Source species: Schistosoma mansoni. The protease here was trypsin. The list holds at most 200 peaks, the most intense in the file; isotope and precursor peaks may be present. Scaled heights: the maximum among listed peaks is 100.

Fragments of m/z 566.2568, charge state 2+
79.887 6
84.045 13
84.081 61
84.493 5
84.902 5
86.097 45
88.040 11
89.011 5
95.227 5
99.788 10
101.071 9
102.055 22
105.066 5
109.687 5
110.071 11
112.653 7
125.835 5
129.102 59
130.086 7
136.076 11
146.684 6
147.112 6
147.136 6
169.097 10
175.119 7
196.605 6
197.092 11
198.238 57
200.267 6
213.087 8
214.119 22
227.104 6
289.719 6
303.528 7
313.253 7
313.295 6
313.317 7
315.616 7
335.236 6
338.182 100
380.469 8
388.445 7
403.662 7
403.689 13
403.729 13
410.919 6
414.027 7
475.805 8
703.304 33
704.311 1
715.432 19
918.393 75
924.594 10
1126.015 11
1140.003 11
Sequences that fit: {"VNSQSYDYR": "98%"}
Mods: none
Elemental formula: C48H70N14O18
Calculated mass: 1130.4993 Da
Mass error: -0.2 ppm
Intensity explained: 35%
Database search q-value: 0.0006
Protein match: Glycosylphosphatidylinositol anchor attachment 1 protein (A0A5K4FGA5)
Residues: 264-272
Observed mass: 1130.499 Da
Order not fixed by the main ion series: V1-N2, S3-Q4, S5-D7
What each peak is: 84.045 = Q-NH3 immonium | 88.040 = D immonium | 101.071 = Q immonium | 136.076 = Y immonium | 175.119 = y1 | 197.092 = b2-NH3 | 214.119 = b2 | 338.182 = y2 | 703.304 = y5 | 704.311 = y5 13C | 918.393 = y7